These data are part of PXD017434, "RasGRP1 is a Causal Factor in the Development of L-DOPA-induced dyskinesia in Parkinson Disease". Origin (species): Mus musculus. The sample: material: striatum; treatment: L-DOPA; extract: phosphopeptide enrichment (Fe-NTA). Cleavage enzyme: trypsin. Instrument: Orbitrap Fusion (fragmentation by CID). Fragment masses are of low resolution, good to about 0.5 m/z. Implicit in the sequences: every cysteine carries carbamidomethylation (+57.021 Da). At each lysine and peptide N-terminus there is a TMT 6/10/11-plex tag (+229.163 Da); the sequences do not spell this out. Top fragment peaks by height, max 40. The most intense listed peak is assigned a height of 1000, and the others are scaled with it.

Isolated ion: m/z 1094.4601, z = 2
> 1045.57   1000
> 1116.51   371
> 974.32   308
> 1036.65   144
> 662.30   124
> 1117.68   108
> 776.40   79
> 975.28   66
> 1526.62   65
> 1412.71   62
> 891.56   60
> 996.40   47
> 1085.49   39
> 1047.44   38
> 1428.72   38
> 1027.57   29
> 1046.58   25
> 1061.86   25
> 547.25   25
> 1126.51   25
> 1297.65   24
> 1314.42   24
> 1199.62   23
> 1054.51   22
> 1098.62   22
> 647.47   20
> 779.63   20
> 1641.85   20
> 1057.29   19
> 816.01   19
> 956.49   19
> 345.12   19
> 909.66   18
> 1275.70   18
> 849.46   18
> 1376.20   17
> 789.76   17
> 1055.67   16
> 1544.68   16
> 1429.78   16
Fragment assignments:
647.47	y5+
776.40	y6+ +E
1116.51	y9+ +PQD
1526.62	y13+
547.25	b3+ +DSD
662.30	b4+ +D
1412.71	b11+
1098.62	y9-H2O+
1428.72	y13-H3PO4+
974.32	b8-H3PO4+
1054.51	b8-H2O+
1314.42	b11-H3PO4+
1544.68	b13-H3PO4+
1045.57	parent-H3PO4++
1085.49	parent-H2O++
975.28	b8-H3PO4+ 13C
1055.67	b8-H2O+ 13C
1117.68	y9+ 13C
1429.78	y13-H3PO4+ 13C
Assignment: DSDDSAAT[+79.9663]PQDETIEER (confidence 0.75) or DSDDS[+79.9663]AATPQDETIEER (confidence 0.20)
The peaks do not settle the modification site.
Taxon: Mus musculus
Precursor neutral mass: 2186.906 Da